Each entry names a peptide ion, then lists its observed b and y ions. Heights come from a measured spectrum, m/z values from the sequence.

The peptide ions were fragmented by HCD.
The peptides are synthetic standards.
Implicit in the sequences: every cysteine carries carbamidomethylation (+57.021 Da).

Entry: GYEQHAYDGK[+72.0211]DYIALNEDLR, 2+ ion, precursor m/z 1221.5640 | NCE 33
175.119 24 y1
221.092 15 b2
288.203 100 y2
350.135 5 b3
403.230 12 y3
615.252 37 b5
646.315 18 y5
686.289 42 b6
759.400 23 y6
830.437 39 y7
849.353 16 b7
943.521 15 y8
964.380 23 b8
982.971 10 y16^2+
1106.584 38 y9
1221.611 53 y10
1336.544 10 b11
1421.727 9 y11
1478.749 51 y12
1499.607 5 b12
1593.776 29 y13
1756.839 31 y14
1827.876 37 y15

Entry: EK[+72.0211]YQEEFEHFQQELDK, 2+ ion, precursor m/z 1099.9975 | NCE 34
147.113 35 y1
262.140 52 y2
330.166 100 b2
375.224 25 y3
493.229 24 b3
504.266 18 y4
632.325 22 y5
760.384 29 y6
789.857 6 y12^2+
907.452 40 y7
935.418 16 y14^2+
1044.511 42 y8
1173.553 21 y9
1292.543 15 b9
1320.622 28 y10
1439.611 6 b10
1449.664 20 y11
1567.670 11 b11
1578.707 21 y12

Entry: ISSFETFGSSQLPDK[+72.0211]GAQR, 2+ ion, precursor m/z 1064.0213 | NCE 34
175.119 18 y1
201.123 8 b2
303.178 5 y2
374.215 5 y3
431.236 19 y4
631.352 69 y5
746.379 5 y6
843.432 100 y7
956.516 25 y8
1084.575 11 y9
1171.607 25 y10
1258.639 18 y11
1315.660 58 y12
1462.729 26 y13
1563.776 24 y14
1692.819 5 y15

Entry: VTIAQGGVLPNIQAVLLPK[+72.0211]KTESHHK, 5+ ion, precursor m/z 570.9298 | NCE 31
147.113 8 y1
170.092 1 y4^3+
201.123 7 b2
284.172 8 y2
356.193 3 y8^3+
385.245 8 b4
421.231 1 y3
508.263 3 y4
513.303 2 b5
533.786 1 y8^2+
570.325 100 b6
582.312 26 y9^2+
637.305 2 y5
638.854 7 y10^2+
671.381 26 y17^3+
695.396 9 y11^2+
709.076 5 y18^3+
726.414 7 b8
738.353 6 y6
744.930 7 y12^2+
780.113 1 y21^3+
780.449 14 y13^2+
839.499 1 b9
844.478 4 y14^2+
846.478 2 y23^3+
856.490 1 b24^3+
866.448 7 y7
901.020 3 y15^2+
1006.568 4 y17^2+
1050.594 1 b11
1066.564 1 y8
1163.617 7 y9
1163.678 1 b12
1276.701 3 y10
1389.785 1 y11
1488.853 1 y12

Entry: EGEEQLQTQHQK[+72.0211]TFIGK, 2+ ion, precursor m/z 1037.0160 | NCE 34
147.113 25 y1
187.071 34 b2
204.134 100 y2
316.114 42 b3
317.218 96 y3
445.157 22 b4
464.287 20 y4
565.334 37 y5
573.215 29 b5
765.451 27 y6
893.509 21 y7
972.495 47 y16^2+
1030.568 45 y8
1180.523 24 b10
1259.674 72 y10
1308.582 23 b11
1387.733 33 y11
1500.817 19 y12

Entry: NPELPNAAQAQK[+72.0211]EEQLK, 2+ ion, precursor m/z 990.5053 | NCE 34
147.113 6 y1
212.103 100 b2
260.197 6 y2
341.146 95 b3
388.255 4 y3
454.230 16 b4
517.298 8 y4
646.341 6 y5
736.362 2 b7
763.894 4 y13^2+
846.457 13 y6
974.515 10 y7
1045.552 11 y8
1173.611 9 y9
1244.648 8 y10
1315.685 5 y11
1429.728 3 y12
1526.781 27 y13

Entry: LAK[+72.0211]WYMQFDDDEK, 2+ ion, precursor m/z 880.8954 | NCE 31
147.113 13 y1
185.128 7 b2
276.155 13 y2
385.245 100 b3
391.182 14 y3
506.209 21 y4
570.781 3 b8^2+
571.324 14 b4
621.236 17 y5
628.294 3 b9^2+
734.387 1 b5
768.305 25 y6
788.835 1 y11^2+
865.428 5 b6
896.363 20 y7
1027.404 35 y8
1190.467 47 y9
1255.582 1 b9
1370.609 1 b10
1376.546 35 y10
1576.662 3 y11
1647.700 1 y12

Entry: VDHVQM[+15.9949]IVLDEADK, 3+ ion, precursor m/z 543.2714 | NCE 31
147.113 35 y1
215.103 7 b2
226.119 19 b4^2+
262.140 16 y2
290.148 27 b5^2+
333.177 19 y3
345.669 2 y6^2+
352.162 12 b3
363.666 38 b6^2+
451.230 20 b4
462.219 29 y4
525.263 79 y9^2+
526.284 67 b9^2+
577.246 43 y5
579.289 19 b5
690.330 100 y6
726.324 49 b6
789.399 45 y7
839.408 25 b7
902.483 1 y8
938.476 8 b8

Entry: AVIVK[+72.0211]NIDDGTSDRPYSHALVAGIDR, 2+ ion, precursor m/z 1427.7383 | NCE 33
171.113 3 b2
175.119 38 y1
284.197 9 b3
531.289 7 y5
727.897 32 y13^2+
743.441 7 y7
814.478 5 y8
907.961 100 y17^2+
908.957 19 b16^2+
925.535 3 b8
965.474 47 y18^2+
1022.988 4 y19^2+
1038.569 4 y10
1040.562 3 b9
1079.530 3 y20^2+
1162.598 3 b21^2+
1298.685 12 y12
1454.786 5 y13
1814.914 3 y17

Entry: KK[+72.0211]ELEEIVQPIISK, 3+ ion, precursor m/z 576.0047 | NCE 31
147.113 10 y1
229.634 1 b3^2+
230.660 1 y4^2+
234.145 26 y2
279.186 10 y5^2+
286.176 2 b4^2+
329.218 10 b2
343.216 1 y6^2+
347.229 26 y3
350.697 4 b5^2+
392.750 4 y7^2+
415.219 9 b6^2+
458.261 12 b3
460.313 4 y4
471.761 2 b7^2+
513.813 1 y9^2+
557.366 100 y5
571.345 16 b4
633.851 1 b10^2+
685.424 23 y6
699.398 1 y12^2+
700.388 21 b5
784.493 39 y7
799.456 1 y13^2+
829.430 76 b6
897.577 7 y8
942.514 46 b7
1026.619 3 y9
1041.583 9 b8
1155.662 1 y10
1169.641 2 b9

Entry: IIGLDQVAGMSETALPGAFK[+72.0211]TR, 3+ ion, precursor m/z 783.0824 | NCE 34
175.119 10 y1
227.175 6 b2
276.167 2 y2
284.197 7 b3
424.735 24 y7^2+
476.283 3 y3
512.308 2 b5
623.351 4 y4
640.366 4 b6
694.388 5 y5
739.435 4 b7
751.410 16 y6
810.472 4 b8
848.462 100 y7
867.493 5 b9
961.547 7 y8
998.534 8 b10
1032.584 4 y9